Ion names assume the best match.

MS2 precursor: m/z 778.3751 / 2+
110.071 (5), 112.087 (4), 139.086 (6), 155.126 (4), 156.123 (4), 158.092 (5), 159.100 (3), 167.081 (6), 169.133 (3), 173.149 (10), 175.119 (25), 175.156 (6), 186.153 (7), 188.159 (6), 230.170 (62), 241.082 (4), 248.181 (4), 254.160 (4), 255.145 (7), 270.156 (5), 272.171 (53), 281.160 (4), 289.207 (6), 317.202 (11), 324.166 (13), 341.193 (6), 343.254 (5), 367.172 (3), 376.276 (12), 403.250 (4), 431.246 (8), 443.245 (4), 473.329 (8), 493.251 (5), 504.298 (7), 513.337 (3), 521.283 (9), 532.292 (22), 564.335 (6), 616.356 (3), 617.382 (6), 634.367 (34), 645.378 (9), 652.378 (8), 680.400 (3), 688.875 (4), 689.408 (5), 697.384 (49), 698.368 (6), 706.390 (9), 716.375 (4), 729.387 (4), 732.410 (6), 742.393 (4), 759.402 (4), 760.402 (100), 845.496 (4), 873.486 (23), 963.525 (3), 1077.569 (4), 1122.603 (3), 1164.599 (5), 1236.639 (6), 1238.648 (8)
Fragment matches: y1 = 175.119; y2 = 272.171; b1 = 317.202; b2 = 431.246; b3 = 532.292; b4 = 645.378; b5 = 760.402; b6 = 873.486; y1-NH3 = 158.092; y2-H2O = 254.160; y2-NH3 = 255.145; y3-H3PO4 = 341.193; y6-H3PO4 = 698.368; b5-H2O = 742.393; a1 = 289.207; a2 = 403.250; a3 = 504.298; a4 = 617.382; a5 = 732.410; a6 = 845.496; precursor-H3PO4++ = 729.387; immonium R-NH3 = 112.087; cleaved tag = 230.170
Putative peptide: (+229.16)-SNTIDLPM(+15.99)S(+79.97)PR
Assignment confidence: 0.99
Other possibilities: n/a
Modified residues: a TMT 6/10/11-plex tag on the N-terminus, oxidation on M8 and phosphorylation on S9 | Precursor mass error: +2.6 ppm | Matched intensity: 57% | Cleavages seen: 8 of 10 | Species: Homo sapiens | Order taken from the database: P7-S9

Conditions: Material from Homo sapiens was analysed. Sample details: material: biliary tract cancer cells; strain: KKU-100; time: 15 min; extract: Fe(III)-IMAC phosphopeptide enrichment. The protease here was trypsin. Measured on Q Exactive.